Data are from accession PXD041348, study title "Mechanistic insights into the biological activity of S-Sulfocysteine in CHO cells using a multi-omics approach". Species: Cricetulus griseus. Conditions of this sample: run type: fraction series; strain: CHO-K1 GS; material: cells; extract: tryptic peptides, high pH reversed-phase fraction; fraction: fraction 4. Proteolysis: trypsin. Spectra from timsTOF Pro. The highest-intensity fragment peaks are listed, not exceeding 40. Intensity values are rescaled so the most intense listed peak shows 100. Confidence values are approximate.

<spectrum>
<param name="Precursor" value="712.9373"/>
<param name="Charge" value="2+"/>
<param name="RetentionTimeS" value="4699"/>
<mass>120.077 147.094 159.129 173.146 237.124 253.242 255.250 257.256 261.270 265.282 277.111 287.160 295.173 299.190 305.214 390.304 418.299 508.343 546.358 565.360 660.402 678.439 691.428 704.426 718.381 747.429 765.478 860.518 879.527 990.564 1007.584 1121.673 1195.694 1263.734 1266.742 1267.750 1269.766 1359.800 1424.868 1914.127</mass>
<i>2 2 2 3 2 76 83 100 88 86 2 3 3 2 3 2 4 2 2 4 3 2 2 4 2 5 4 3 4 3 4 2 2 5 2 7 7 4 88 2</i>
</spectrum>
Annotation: precursor = 1424.868, b4 = 747.429, y6 = 879.527, y7 = 1007.584, b1 = 418.299, y5 = 765.478, y3 = 565.360, precursor-NH3²⁺ = 704.426, b5 = 860.518, b3 = 660.402, y7-NH3 = 990.564, cleaved tag = 305.214, a1 = 390.304, y2 = 508.343, b2 = 546.358
Suggested sequence: (+304.21)-IQNSLGGK(+304.21)
Conf.: highly likely, 90%
Could also be: none close
Mods: a TMTpro tag on the N-terminus and a TMTpro tag on K8 | Theoretical neutral mass: 1423.8644 Da | Bond coverage: 6 of 7 | Source protein: Long-chain-fatty-acid--CoA ligase (Acsl5, A0A8C2MK35) | Location: 405-412 | Precursor neutral mass: 1423.860 Da | Stretches of unproven order: G7-K8